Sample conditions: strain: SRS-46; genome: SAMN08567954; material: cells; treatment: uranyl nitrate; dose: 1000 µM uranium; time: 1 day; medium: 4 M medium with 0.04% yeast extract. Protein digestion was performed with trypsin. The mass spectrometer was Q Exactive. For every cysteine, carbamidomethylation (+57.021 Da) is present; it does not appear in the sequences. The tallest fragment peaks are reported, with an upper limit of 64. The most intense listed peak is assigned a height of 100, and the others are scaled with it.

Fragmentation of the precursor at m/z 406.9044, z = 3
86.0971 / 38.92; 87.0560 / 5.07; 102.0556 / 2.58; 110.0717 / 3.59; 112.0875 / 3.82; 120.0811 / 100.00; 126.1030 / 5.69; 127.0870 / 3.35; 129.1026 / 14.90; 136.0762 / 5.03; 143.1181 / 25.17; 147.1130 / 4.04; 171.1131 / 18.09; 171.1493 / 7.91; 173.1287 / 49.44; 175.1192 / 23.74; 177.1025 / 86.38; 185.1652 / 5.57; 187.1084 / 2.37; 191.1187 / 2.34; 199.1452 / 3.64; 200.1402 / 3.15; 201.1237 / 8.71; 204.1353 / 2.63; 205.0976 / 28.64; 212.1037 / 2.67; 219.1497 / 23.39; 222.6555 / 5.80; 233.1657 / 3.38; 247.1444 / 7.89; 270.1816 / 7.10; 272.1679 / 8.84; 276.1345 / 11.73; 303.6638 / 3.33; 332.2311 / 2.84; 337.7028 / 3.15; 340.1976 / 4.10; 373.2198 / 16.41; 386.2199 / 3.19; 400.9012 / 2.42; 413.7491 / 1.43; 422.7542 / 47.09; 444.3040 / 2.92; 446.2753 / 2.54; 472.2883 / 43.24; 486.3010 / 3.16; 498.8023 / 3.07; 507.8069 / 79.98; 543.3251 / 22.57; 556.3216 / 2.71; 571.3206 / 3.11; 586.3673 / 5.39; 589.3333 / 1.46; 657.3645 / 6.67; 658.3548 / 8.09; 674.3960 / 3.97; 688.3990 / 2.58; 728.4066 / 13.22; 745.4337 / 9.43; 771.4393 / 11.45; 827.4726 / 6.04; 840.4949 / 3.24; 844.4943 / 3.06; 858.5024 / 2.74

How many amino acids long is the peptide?
11 residues.

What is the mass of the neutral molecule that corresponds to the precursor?
1217.691 Da = 3 × (m/z − 1.00728).

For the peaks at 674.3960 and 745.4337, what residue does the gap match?
Difference 71.0377, in line with alanine (A) (residue mass 71.0371).

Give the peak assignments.
86.10,imm(L/I)
102.06,imm(E)
112.09,imm(R-NH3)
120.08,imm(F)
143.12,AV-CO internal
171.11,AV internal
171.15,VV-CO internal
175.12,y1
177.10,a2
199.15,VV internal
205.10,b2
222.66,y3 2+
270.18,AVV internal
276.13,b3
337.70,y5 2+
373.22,y6 2+
400.90,parent-H2O 3+
413.75,y7-H2O 2+
422.75,y7 2+
444.30,y3
472.29,y8 2+
498.80,y9-H2O 2+
507.81,y9 2+
556.32,y4-NH3
657.36,y5-NH3
674.40,y5
728.41,y6-NH3
745.43,y6
827.47,y7-NH3
844.49,y7

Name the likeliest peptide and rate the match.
GFAVVATEIRR
Est. probability: 99%
Also possible: none